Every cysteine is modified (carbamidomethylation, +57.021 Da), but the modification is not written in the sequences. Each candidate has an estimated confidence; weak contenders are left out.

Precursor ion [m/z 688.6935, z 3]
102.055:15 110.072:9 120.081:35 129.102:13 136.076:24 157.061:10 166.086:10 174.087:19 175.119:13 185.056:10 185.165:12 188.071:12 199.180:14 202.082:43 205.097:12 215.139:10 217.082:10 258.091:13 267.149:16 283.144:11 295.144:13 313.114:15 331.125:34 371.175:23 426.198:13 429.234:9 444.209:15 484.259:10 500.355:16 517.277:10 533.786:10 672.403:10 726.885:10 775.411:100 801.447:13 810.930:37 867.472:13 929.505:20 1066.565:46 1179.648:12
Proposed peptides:
1) NSELAPCLIHQEGDVIIR: 0.99
Modifications: only the fixed ones | Elemental formula: C88H146N26O29S | Theoretical neutral mass: 2063.0470 Da | Intensity explained: 72% | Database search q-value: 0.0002 | Measured neutral mass: 2063.059 Da | Termini: one end was not made by the enzyme
Peaks accounted for:
102.06 immonium E
110.07 immonium H
174.09 a2
175.12 y1
185.06 b2-NH3
202.08 b2
217.08 int SE
258.09 int PC
313.11 b3-H2O
331.13 b3
371.18 int PCL
426.20 b4-H2O
444.21 b4
484.26 int PCLI
500.36 y4
533.79 y9++
672.40 y6
726.89 y12++
775.41 y13++
801.45 y7
810.93 y14++
867.47 y15++
929.51 y8
1066.57 y9
1179.65 y10

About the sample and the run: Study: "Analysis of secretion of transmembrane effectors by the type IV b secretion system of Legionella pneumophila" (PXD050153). Species sampled: Legionella pneumophila. The protease used was trypsin. Acquisition: HCD on Q Exactive.